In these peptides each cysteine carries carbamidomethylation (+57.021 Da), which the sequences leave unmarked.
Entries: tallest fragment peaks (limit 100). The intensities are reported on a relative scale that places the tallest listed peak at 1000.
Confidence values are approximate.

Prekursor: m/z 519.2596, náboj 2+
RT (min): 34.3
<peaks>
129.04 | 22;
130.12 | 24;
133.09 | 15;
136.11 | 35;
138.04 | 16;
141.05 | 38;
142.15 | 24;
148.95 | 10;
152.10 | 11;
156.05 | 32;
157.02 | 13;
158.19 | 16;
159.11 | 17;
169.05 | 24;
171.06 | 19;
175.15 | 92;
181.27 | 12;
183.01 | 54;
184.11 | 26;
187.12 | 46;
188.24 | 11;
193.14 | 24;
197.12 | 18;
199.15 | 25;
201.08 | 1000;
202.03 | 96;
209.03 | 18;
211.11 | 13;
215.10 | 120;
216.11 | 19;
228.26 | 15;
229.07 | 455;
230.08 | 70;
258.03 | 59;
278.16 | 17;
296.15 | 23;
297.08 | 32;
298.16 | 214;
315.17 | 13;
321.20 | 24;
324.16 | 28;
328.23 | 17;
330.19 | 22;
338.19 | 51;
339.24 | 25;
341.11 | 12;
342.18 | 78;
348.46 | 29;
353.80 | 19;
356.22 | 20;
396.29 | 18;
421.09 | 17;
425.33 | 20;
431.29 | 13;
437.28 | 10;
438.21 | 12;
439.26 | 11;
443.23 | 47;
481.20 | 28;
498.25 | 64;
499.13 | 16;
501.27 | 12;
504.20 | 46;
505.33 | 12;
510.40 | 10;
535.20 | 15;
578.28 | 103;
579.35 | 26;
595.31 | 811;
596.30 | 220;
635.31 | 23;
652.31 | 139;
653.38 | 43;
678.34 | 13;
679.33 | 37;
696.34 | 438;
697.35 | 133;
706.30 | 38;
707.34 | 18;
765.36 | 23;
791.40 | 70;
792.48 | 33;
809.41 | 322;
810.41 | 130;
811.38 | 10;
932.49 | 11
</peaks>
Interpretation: DLLTPCYR
P(correct): 99%
Modified residues: only the fixed ones
Precursor mass error: +3.4 ppm
Matched intensity: 73%
From protein: Beta-hexosaminidase subunit beta (HEXB, Q29548)
Position in protein: 278-285
Stretches of unproven order: D1-L2
Marked peaks: 136.11 -> imm Y; 175.15 -> y1+; 201.08 -> a2+; 229.07 -> b2+; 298.16 -> y4++; 321.20 -> y2-NH3+; 324.16 -> b3-H2O+; 338.19 -> y2+; 342.18 -> b3+; 443.23 -> b4+; 481.20 -> y3-NH3+; 498.25 -> y3+; 499.13 -> y3+ M+1; 578.28 -> y4-NH3+; 579.35 -> y4-NH3+ M+1; 595.31 -> y4+; 596.30 -> y4+ M+1; 679.33 -> y5-NH3+; 696.34 -> y5+; 697.35 -> y5+ M+1; 791.40 -> y6-H2O+; 792.48 -> y6-H2O+ M+1; 809.41 -> y6+; 810.41 -> y6+ M+1

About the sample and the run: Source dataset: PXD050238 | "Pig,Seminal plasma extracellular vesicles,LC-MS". Taxonomy: Sus scrofa domesticus. Sample details: strain: Yorkshire; material: seminal plasma extracellular vesicles; extract: ultracentrifugation-isolated vesicles, urea lysis, FASP trypsin digest. Protease for the digest: trypsin. Mass spectrometer: Orbitrap Fusion. Fragmentation method: HCD. Fragments were measured at unit resolution, so match them within 0.5 m/z.